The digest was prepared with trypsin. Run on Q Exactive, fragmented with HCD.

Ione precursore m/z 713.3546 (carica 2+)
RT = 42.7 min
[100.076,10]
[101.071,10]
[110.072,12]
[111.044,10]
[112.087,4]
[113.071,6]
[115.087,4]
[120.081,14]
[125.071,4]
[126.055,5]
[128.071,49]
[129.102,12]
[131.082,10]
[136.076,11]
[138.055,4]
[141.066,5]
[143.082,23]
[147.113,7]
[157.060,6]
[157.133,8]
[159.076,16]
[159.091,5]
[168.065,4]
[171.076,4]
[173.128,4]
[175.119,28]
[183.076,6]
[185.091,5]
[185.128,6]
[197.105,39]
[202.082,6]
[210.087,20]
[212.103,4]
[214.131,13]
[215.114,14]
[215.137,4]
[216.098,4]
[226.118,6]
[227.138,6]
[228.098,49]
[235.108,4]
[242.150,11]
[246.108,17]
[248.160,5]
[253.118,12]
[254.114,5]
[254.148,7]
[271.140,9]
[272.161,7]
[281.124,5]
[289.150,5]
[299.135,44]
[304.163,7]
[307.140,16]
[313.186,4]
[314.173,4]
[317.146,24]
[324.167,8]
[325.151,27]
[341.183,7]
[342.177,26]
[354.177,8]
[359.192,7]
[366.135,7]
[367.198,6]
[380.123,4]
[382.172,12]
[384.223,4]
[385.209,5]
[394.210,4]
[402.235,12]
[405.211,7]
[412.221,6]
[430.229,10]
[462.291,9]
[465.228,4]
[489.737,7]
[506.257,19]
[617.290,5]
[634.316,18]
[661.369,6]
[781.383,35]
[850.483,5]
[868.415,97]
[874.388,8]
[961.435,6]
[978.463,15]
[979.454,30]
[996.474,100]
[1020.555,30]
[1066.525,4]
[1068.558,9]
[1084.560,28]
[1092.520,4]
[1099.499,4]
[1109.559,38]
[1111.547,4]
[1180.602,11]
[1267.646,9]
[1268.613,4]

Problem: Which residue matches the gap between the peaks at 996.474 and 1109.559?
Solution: Subtraction gives 113.085, which matches the residue mass of leucine or isoleucine (L/I) (113.084).

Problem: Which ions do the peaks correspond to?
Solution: 175.119 (y1 +R), 304.163 (y2 +E), 405.211 (y3 +T), 506.257 (y4 +T), 634.316 (y5 +Q), 781.383 (y6 +F), 868.415 (y7 +S), 996.474 (y8 +Q), 1109.559 (y9 +L), 1180.602 (y10 +A), 159.076 (b2 +AS), 246.108 (b3 +S), 317.146 (b4 +A), 430.229 (b5 +L), 617.290 (y5-NH3), 978.463 (y8-H2O), 979.454 (y8-NH3), 489.737 (y8-H2O^2), 141.066 (b2-H2O), 228.098 (b3-H2O), 299.135 (b4-H2O), 412.221 (b5-H2O), 131.082 (a2), 289.150 (a4), 402.235 (a5), 157.133 (int. AL-CO), 185.128 (int. AL), 216.098 (int. QS), 235.108 (int. SF), 242.150 (int. LQ), 254.148 (int. SAL-H2O), 272.161 (int. SAL), 313.186 (int. ALQ), 359.192 (int. SSAL), 101.071 (Q immonium), 112.087 (R-NH3 immonium), 120.081 (F immonium)

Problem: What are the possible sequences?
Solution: ASSALQSFQTTER
Est. probability: 99%